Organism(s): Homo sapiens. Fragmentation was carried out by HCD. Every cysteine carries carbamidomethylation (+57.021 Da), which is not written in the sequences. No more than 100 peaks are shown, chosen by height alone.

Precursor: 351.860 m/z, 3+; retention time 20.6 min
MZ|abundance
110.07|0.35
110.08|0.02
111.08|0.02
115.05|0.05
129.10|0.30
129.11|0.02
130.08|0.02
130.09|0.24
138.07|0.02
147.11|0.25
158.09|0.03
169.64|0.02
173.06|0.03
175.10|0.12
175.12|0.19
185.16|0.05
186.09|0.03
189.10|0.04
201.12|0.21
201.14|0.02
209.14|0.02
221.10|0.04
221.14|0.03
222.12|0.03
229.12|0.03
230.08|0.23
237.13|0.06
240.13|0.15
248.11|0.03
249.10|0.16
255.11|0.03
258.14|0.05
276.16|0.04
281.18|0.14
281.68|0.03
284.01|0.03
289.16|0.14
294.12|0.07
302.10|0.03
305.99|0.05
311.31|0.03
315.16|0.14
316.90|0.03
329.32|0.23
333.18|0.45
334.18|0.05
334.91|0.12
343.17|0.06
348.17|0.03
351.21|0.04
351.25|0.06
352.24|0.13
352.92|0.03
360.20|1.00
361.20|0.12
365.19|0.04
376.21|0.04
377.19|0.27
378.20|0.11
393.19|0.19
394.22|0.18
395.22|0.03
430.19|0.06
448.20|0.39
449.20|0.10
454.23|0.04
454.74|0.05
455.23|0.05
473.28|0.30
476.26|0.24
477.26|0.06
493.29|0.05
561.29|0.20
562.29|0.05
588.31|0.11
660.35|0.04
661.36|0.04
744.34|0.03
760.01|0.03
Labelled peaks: 147.11 -> y1, 276.16 -> y2, 333.18 -> y3, 448.20 -> y4, 561.29 -> y5, 660.35 -> y6, 394.22 -> b3, 493.29 -> b4, 454.23 -> b8^2, 129.10 -> y1-18, 130.09 -> y1-17, 258.14 -> y2-18, 315.16 -> y3-18, 430.19 -> y4-18, 240.13 -> b2-17, 376.21 -> b3-18, 377.19 -> b3-17, 189.10 -> b3-17^2, 476.26 -> b4-17, 173.06 -> internal DG, 201.12 -> internal ID-28, 209.14 -> internal HV-28, 229.12 -> internal ID, 237.13 -> internal HV, 302.10 -> internal DGE, 365.19 -> internal QHV, 110.07 -> Imm-H, 111.08 -> Imm-H 13C, 334.18 -> y3 13C, 378.20 -> b3-17 13C, 395.22 -> b3 13C, 449.20 -> y4 13C, 477.26 -> b4-17 13C, 562.29 -> y5 13C
Possible peptides:
#1 KQHVIDGEK (high, 99%)
Formula: C45H76N14O15 | Calculated monoisotopic mass: 1052.5615 Da | Share of listed intensity explained: 51% | Bond coverage: 6 of 8 | Protein: Proliferation-associated protein 2G4 (PA2G4, Q9UQ80) | Precursor neutral mass: 1052.558 Da | Order taken from the database: K1-H3